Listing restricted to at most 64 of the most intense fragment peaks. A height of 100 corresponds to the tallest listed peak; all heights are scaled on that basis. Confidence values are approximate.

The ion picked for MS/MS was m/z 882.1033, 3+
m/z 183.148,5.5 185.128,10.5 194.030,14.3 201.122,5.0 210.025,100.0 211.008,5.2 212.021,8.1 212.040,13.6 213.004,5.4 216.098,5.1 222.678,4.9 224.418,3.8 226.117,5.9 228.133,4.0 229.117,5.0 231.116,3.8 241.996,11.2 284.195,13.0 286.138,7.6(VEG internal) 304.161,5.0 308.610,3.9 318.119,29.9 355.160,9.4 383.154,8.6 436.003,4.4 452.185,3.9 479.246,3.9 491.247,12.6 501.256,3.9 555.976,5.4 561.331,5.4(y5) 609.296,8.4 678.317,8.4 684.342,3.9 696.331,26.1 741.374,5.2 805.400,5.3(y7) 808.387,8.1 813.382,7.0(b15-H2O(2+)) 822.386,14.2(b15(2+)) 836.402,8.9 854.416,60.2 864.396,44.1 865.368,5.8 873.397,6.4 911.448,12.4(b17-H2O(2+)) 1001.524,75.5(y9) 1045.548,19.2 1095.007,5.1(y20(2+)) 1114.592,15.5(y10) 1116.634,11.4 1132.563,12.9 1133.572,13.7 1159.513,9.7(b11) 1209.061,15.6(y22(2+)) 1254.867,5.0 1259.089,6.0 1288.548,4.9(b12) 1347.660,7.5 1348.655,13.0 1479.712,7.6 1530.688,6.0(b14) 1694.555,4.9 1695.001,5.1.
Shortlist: {"KVVEGDSAEEDENKLPVEDIVSSR": 0.90}
PTMs: none; Molecular formula: C110H182N30O45; Calculated mass: 2643.2875 Da; Error: +0.2 ppm; Bond coverage: 8 of 23; Precursor neutral mass: 2643.288 Da

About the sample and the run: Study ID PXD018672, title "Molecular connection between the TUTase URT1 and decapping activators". Sample: Arabidopsis thaliana. Proteolysis: trypsin.